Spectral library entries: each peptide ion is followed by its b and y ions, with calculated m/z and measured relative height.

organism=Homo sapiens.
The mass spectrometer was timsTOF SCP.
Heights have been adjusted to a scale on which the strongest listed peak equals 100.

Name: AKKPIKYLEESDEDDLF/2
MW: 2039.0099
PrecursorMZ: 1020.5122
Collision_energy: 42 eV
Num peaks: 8
279.1703 67 y2
328.2343 58 b3
509.2242 36 y4
538.3712 83 b5
638.2668 100 y5
666.4661 44 b6
942.6135 31 b8
1200.6987 31 b10

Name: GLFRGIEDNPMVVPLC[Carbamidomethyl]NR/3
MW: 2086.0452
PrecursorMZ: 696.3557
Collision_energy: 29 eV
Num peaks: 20
318.1812 37 b3
330.1683 74 y5++
379.7025 37 y6++
449.1925 39 y3
474.2823 34 b4
501.7538 62 b9++
531.3038 34 b5
543.2833 71 y9++
550.2802 59 b10++
562.2766 67 y4
615.8004 31 b11++
657.8183 62 y11++
659.3293 100 y5
665.3347 53 b12++
714.8688 66 b13++
758.3978 66 y6
857.4662 50 y7
888.4574 59 b8
988.5067 21 y8
1002.5003 68 b9

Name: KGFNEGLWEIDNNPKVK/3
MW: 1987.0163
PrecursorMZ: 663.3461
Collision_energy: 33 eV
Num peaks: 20
293.1896 74 y5++
374.2762 19 y3
464.2665 31 y8++
466.7349 41 b8++
471.3289 67 y4
531.2562 31 b9++
576.2776 34 b5
585.3719 24 y5
621.8275 33 y10++
633.2991 25 b6
699.4148 34 y6
702.3331 60 b12++
746.3832 100 b7
814.4418 24 y7
828.4230 11 y14++
927.5258 33 y8
932.4625 24 b8
1056.5684 22 y9
1061.5051 19 b9
1289.6161 36 b11